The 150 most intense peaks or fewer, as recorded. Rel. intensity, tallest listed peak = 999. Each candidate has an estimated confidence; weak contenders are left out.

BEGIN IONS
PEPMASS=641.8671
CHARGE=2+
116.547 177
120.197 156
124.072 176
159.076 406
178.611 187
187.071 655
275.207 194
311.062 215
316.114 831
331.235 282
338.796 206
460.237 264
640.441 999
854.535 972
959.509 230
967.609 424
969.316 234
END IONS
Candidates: {"DAEIDVPLVLAK": "90%"}
Formula: C58H99N13O19
Source protein: Eukaryotic translation initiation factor 3 subunit C (eIF3c, A1ZAX1)
Protein positions: 300-311
Precursor neutral mass: 1281.720 Da
Interpreted peaks: 159.076 = a2, 187.071 = b2, 316.114 = b3, 331.235 = y3, 854.535 = y8

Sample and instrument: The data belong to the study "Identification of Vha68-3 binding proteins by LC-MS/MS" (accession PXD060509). Sampled organism(s): Drosophila melanogaster. Sample conditions: strain: S2 cell line; material: cells; extract: anti-HA immunoprecipitate, in-gel digest. Enzymatic digestion was performed using trypsin. Measurements were performed with Orbitrap Fusion Lumos as the instrument. Peaks come from MaxQuant's processed lists, in which most multiply charged fragments are given as 1+.